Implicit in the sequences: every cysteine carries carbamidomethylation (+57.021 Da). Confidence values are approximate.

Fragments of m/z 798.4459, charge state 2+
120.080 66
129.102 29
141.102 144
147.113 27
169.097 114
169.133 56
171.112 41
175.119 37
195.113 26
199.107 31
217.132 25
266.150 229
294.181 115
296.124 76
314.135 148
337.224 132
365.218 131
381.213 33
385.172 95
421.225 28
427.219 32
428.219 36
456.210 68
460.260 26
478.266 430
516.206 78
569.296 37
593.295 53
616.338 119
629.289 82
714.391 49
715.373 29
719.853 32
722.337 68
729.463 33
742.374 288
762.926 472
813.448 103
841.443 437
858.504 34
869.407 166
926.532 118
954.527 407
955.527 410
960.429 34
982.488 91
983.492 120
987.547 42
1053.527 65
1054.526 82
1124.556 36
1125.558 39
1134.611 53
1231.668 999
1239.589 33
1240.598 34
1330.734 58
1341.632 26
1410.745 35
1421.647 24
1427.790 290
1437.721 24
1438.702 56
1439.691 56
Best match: APPVPFEEIQSILR
Estimated confidence: 0.99
Could also be: none in contention
Modifications: none
Elemental formula: C74H118N18O21
Calculated mass: 1594.8719 Da
Precursor error: +3.4 ppm
Intensity explained: 41%
Cleavages seen: 9 of 13
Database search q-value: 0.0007
Source protein: ABC1 atypical kinase-like domain-containing protein (KIW84_021987, A0A9D4YD93)
Residues: 169-182
Order taken from the database: I9-L13
Ion assignments:
y10 1231.668
y13^2 762.926
y12 1427.790
b3 266.150
a2 141.102
a4 337.224
b4 365.218
y10^2 616.338
b2 169.097
immonium F 120.080
y11 1330.734
y9 1134.611
y12^2 714.391
y8 987.547
y1 175.119
y7 858.504
y6 729.463
Probable second peptide in the scan: RDEDLLVLPTDAALFEDPSFK (3+), giving y1 147.113, y2 294.181, y3 381.213, y4 478.266, b4 516.206, y5 593.295, b5 629.289, y6 722.337, b6 742.374, b7 841.443, y7 869.407, b8 954.527, y8 982.488, y9 1053.527, y10 1124.556, y11 1239.589

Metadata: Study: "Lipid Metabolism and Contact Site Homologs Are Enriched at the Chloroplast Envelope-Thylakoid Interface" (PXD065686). Sample origin: Lathyrus oleraceus. The sample: material: chloroplast membrane fraction; extract: sucrose gradient membrane fraction, in-gel tryptic digest. The digestion used trypsin. The mass spectrometer used for acquisition was Orbitrap Eclipse.